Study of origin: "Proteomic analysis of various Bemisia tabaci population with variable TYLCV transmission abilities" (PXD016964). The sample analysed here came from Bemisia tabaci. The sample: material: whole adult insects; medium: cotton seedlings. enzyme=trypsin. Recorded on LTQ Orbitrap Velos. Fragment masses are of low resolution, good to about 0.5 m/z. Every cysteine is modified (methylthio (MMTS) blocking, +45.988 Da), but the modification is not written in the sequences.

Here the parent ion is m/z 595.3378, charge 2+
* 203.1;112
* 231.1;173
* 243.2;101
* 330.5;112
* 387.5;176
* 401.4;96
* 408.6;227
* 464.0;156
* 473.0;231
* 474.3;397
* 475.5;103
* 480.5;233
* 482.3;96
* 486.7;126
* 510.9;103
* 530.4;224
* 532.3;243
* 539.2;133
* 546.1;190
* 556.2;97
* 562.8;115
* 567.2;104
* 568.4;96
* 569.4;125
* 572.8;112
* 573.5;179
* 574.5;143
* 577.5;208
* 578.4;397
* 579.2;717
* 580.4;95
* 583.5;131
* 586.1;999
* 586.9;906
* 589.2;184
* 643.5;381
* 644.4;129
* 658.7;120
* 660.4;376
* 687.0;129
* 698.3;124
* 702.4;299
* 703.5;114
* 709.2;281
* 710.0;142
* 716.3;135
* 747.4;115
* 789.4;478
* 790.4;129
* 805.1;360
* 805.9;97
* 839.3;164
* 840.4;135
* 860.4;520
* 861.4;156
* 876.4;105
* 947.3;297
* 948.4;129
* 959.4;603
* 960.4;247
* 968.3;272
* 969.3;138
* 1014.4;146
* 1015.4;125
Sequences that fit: {"VMVAESVSIVR": 0.90}
Chemical formula: C51H92N14O16S
Precursor mass error: +6.2 ppm
Share of listed intensity explained: 36%
Organism: Bemisia tabaci
Precursor neutral mass: 1188.661 Da
Peak labels: 474.3: y4, 573.5: y5, 660.4: y6, 789.4: y7, 860.4: y8, 959.4: y9, 480.5: y9^2+, 231.1: b2, 530.4: b5, 716.3: b7, 698.3: b7-18, 203.1: a2, 586.1: p-18^2+, 475.5: y4 iso1, 790.4: y7 iso1, 861.4: y8 iso1, 960.4: y9 iso1